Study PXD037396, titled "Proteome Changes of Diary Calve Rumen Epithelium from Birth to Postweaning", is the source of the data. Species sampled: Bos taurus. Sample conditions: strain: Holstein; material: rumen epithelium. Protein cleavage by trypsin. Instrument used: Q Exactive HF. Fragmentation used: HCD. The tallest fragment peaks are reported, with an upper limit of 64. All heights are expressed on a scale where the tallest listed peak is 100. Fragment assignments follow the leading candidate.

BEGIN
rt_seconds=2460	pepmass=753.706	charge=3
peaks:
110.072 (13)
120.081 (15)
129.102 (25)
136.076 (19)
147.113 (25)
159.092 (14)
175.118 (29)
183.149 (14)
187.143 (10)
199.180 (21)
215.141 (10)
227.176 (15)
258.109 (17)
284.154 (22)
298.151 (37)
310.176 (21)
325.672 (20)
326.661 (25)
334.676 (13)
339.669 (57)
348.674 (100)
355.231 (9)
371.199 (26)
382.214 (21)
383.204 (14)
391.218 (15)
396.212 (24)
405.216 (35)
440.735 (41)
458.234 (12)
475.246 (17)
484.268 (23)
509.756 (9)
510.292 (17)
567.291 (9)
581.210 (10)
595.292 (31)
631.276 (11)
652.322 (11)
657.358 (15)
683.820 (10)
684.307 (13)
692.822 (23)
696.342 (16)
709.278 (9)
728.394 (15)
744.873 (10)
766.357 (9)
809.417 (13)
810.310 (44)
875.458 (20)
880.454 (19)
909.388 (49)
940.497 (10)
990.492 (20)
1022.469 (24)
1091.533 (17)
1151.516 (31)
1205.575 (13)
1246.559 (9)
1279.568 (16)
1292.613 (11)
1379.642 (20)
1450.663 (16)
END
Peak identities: y1 +K = 147.113 | y2 +Y = 310.176 | y4 +SL = 510.292 | y5 +F = 657.358 | y6 +A = 728.394 | y7 +F = 875.458 | y8 +D = 990.492 | y9 +T = 1091.533 | y10 +N = 1205.575 | y11 +S = 1292.613 | y12 +S = 1379.642 | y13 +A = 1450.663 | b3 +RVD = 371.199 | b4 +S = 458.234 | b5 +H = 595.292 | b5²⁺ = 298.151 | b6 +T = 696.342 | b6²⁺ = 348.674 | b7 +L = 809.417 | b7²⁺ = 405.216 | b8 +A = 880.454 | b8²⁺ = 440.735 | b13²⁺ = 692.822 | b14²⁺ +F = 766.357 | y1-H2O = 129.102 | b2-NH3²⁺ = 120.081 | b6-H2O²⁺ = 339.669 | b7-H2O²⁺ = 396.212 | b9-H2O²⁺ = 475.246 | b13-H2O²⁺ = 683.820 | b13-NH3²⁺ = 684.307 | H immonium = 110.072 | Y immonium = 136.076
Leading candidate: RVDSHTLASSNTDFAFSLYK
Match probability: 99%
Could also be: none in contention
PTMs: none
Matched intensity: 58%
Bond coverage: 16 of 19
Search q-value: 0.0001
Observed mass: 2258.096 Da
Order taken from the database: R1-D3, S17-L18